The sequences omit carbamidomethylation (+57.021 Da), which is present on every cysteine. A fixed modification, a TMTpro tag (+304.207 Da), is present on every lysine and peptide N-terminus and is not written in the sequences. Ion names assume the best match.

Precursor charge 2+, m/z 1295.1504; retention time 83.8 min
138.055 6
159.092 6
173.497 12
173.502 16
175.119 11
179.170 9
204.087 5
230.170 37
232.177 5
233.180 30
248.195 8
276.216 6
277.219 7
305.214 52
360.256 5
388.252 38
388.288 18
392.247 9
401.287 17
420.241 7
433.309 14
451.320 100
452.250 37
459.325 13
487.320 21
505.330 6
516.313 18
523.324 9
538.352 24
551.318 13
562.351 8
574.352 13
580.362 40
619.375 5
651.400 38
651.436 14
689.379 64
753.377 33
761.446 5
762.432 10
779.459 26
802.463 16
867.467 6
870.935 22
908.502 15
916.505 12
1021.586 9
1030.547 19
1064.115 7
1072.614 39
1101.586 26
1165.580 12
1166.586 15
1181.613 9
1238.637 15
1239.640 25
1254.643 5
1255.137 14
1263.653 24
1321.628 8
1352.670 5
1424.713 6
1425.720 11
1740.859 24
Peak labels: 451.32 (y(1) +K), 580.36 (y(2) +E), 651.40 (y(3) +A), 779.46 (y(4) +Q), 908.50 (y(5) +E), 1021.59 (y(6) +L), 1181.61 (y(7) +C), 1238.64 (y(8) +G), 1424.71 (y(9) +W), 452.25 (b(1) +M[+15.9949]), 551.32 (b(2) +V), 753.38 (b(4) +SD), 1165.58 (b(8)), 433.31 (y(1)-H2O), 562.35 (y(2)-H2O), 761.45 (y(4)-H2O), 762.43 (y(4)-NH3), 487.32 (b(2)-CH4SO), 574.35 (b(3)-CH4SO), 689.38 (b(4)-CH4SO), 802.46 (b(5)-CH4SO), 916.51 (b(6)-CH4SO), 1030.55 (b(7)-CH4SO), 1101.59 (b(8)-CH4SO), 523.32 (a(2)), 159.09 (imm(W)), 305.21 (cleaved tag), 1166.59 (b(8) M+1), 1425.72 (y(9) M+1)
Sequence: M[+15.9949]VSDINNAWGCLEQAEK
Confidence: 99%
Alternative assignments: -
Modified residues: oxidation on M1 | Elemental formula: C98[13C]14H179N25[15N]4O36S2 | Bonds covered: 12 of 16 | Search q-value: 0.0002

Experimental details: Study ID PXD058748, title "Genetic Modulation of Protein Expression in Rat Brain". The sample under study is from Rattus norvegicus. Conditions of this sample: material: whole brain. The peptides come from proteins digested with trypsin. Instrument: Orbitrap Fusion; fragmentation: HCD.